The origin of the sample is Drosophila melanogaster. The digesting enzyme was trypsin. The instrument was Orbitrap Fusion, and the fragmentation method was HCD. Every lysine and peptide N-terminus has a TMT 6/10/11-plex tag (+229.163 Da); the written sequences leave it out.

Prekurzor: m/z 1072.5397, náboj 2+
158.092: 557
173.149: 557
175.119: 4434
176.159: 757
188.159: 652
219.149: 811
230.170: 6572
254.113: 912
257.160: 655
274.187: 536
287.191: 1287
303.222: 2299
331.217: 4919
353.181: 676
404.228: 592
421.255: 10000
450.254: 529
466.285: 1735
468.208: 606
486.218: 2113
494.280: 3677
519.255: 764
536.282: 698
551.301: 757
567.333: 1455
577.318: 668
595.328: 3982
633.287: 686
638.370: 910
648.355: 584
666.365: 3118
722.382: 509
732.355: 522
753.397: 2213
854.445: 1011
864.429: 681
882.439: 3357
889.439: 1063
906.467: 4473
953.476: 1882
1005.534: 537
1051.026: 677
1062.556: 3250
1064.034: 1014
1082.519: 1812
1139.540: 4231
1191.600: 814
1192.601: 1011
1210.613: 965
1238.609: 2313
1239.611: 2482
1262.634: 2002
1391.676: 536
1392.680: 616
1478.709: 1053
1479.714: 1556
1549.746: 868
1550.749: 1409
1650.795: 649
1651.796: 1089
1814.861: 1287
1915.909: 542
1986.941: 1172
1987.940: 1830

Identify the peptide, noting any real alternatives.
TYTASEAEGVPSSVDFVR
Match confidence: firm, 99%

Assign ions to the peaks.
y1 +R at 175.119; y2 +V at 274.187; y3 +F at 421.255; y4 +D at 536.282; y6 +SV at 722.382; y8 +PS at 906.467; y9 +V at 1005.534; y10 +G at 1062.556; y11 +E at 1191.600; y12 +A at 1262.634; y13 +E at 1391.676; y14 +S at 1478.709; y15 +A at 1549.746; y16 +T at 1650.795; b1 +T at 331.217; b2 +Y at 494.280; b3 +T at 595.328; b4 +A at 666.365; b5 +S at 753.397; b6 +E at 882.439; b7 +A at 953.476; b8 +E at 1082.519; b9 +G at 1139.540; b10 +V at 1238.609; y1-NH3 at 158.092; y2-NH3 at 257.160; y3-NH3 at 404.228; y4-NH3 at 519.255; y8-NH3 at 889.439; b3-H2O at 577.318; b4-H2O at 648.355; b6-H2O at 864.429; a1 at 303.222; a2 at 466.285; a3 at 567.333; a4 at 638.370; a6 at 854.445; a10 at 1210.613; p-NH3++ at 1064.034; int(PSSVD) at 486.218; int(PSSVDF) at 633.287; cleaved tag at 230.170; y11 M+1 at 1192.601; b10 M+1 at 1239.611; y13 M+1 at 1392.680; y14 M+1 at 1479.714; y15 M+1 at 1550.749; y16 M+1 at 1651.796

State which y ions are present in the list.
y1, y2, y3, y4, y6, y8, y9, y10, y11, y12, y13, y14, y15 and y16.